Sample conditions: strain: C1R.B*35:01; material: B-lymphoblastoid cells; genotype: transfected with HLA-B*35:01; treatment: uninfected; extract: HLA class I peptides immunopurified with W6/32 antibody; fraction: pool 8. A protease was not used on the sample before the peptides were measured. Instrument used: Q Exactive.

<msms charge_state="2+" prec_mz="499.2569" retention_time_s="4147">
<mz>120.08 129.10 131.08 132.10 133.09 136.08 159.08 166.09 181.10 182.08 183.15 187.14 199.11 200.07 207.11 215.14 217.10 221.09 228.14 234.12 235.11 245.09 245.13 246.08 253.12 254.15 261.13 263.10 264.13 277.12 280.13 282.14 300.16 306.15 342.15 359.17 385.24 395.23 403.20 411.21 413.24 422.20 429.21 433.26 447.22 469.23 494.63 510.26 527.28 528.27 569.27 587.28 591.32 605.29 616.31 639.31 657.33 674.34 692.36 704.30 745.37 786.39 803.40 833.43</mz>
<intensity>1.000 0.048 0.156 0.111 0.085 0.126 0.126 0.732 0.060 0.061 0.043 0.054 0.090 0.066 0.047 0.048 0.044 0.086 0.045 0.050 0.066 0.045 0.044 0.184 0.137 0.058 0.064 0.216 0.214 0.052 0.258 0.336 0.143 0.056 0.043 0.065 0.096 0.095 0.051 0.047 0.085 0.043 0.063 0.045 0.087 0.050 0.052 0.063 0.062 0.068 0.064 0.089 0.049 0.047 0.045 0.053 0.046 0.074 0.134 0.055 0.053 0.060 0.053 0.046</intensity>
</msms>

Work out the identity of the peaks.
166.09 -> y1 +F, 280.13 -> y2 +N, 692.36 -> y6, 159.08 -> b2 +SA, 306.15 -> b3 +F, 403.20 -> b4 +P, 605.29 -> b6 +TT, 263.10 -> y2-17, 587.28 -> b6-18, 131.08 -> a2, 282.14 -> internal PTT-18, 300.16 -> internal PTT, 413.24 -> internal PTTI, 447.22 -> internal FPTT, 527.28 -> internal PTTIN

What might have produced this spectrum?
SAFPTTINF - 0.99

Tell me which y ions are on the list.
y1, y2 and y6.

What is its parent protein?
Melanoma-associated antigen 1 (MAGEA1, P43355), residues 62 to 70.

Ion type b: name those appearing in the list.
b2, b3, b4 and b6.